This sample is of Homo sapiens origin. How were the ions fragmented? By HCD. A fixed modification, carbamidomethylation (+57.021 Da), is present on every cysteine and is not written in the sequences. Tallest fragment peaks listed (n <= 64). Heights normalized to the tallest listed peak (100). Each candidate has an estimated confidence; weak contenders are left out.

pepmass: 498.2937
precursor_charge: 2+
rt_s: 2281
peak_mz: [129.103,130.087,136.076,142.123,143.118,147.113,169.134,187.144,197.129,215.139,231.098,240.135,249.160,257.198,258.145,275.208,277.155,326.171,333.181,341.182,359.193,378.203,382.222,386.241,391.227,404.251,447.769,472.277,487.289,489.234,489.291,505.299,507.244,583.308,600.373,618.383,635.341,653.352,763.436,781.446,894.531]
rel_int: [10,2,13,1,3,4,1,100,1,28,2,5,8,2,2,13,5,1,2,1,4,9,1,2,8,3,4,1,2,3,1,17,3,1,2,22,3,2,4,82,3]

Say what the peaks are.
- y1 +K, 147.11
- y2 +K, 275.21
- y3 +E, 404.25
- y4 +T, 505.30
- y5 +L, 618.38
- y6 +Y, 781.45
- y6 2+, 391.23
- y7 +L, 894.53
- y7 2+, 447.77
- b2 +TL, 215.14
- b3 +Y, 378.20
- y1-H2O, 129.10
- y1-NH3, 130.09
- y2-H2O, 257.20
- y3-H2O, 386.24
- y4-H2O, 487.29
- y5-H2O, 600.37
- y6-H2O, 763.44
- y6-H2O 2+, 382.22
- b2-H2O, 197.13
- a2, 187.14
- prec-H2O 2+, 489.29
- internal TE, 231.10
- internal EK-H2O, 240.14
- internal LY-CO, 249.16
- internal EK, 258.15
- internal LY, 277.16
- internal TEK-H2O, 341.18
- internal TEK, 359.19
- internal LTEK, 472.28
- internal YLTE, 507.24
- imm Y, 136.08

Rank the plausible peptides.
1. TLYLTEKK 99%

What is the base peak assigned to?
The peak at m/z 187.144 is assigned to a2, which represents the first 2 residues (TL), charge 1+, minus CO.

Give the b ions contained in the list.
b2 and b3.